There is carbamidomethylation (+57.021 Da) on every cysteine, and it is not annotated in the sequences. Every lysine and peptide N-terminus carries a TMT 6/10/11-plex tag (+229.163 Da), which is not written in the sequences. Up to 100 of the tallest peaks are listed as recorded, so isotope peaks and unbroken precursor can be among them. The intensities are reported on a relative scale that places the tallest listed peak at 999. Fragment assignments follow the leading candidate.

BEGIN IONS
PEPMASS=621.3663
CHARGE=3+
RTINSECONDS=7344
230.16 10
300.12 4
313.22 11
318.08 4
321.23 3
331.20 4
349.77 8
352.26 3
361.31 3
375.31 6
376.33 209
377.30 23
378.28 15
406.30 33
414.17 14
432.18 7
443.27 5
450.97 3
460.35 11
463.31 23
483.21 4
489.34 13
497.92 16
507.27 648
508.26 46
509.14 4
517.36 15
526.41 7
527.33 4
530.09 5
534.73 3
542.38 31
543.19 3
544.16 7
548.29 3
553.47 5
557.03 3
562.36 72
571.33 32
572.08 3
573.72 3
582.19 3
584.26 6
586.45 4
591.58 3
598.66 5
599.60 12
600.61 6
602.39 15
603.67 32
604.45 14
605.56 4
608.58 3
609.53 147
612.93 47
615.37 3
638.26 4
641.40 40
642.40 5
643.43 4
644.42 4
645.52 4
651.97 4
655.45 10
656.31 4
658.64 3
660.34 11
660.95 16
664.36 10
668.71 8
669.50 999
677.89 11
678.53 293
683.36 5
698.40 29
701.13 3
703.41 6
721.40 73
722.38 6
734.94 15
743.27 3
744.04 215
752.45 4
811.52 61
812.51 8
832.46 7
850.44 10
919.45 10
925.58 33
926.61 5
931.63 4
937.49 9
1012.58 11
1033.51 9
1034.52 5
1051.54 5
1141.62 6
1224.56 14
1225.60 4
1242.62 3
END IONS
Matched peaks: 376.33 -> y1, 377.30 -> y1 iso1, 406.30 -> b7 2+, 463.31 -> b8 2+, 507.27 -> y2, 508.26 -> y2 iso1, 542.38 -> b4, 543.19 -> b4 iso1, 562.36 -> b10-H2O 2+, 571.33 -> b10 2+, 612.93 -> b11-H2O 2+, 641.40 -> b5, 642.40 -> b5 iso1, 669.50 -> b12-H2O 2+, 678.53 -> b12 2+, 698.40 -> b6, 721.40 -> y4, 722.38 -> y4 iso1, 744.04 -> b13 2+, 811.52 -> b7, 812.51 -> b7 iso1, 925.58 -> b8, 926.61 -> b8 iso1
Assignment: AAAVVGINSETIMK (confidence 0.99)
PTMs: only the fixed ones
Elemental formula: C76[13C]8H146N18[15N]2O24S
Bond coverage: 8 of 13
Protein match: Bifunctional methylenetetrahydrofolate dehydrogenase/cyclohydrolase, mitochondrial (MTHFD2, P13995)
Residues: 91-104
Organism: Homo sapiens
Residues the ladder does not order: A1-V4, S9-E10, T11-I12

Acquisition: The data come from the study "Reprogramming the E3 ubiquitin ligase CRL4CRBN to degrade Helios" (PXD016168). organism=Homo sapiens. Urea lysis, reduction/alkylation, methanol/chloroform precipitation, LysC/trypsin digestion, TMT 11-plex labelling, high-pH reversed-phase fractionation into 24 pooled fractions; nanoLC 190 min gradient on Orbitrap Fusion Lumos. Experimental condition: run type: fraction series; strain: Jurkat; material: cells; health: T-cell acute lymphoblastic leukemia cell line; time: 4 hours; tmt channels: vehicle (DMSO) x3, ALV1 1 µM, ALV2 1 µM; fraction: 2. The digesting enzyme was trypsin. Acquisition: CID on Orbitrap Fusion Lumos. Fragment masses are of low resolution, good to about 0.5 m/z.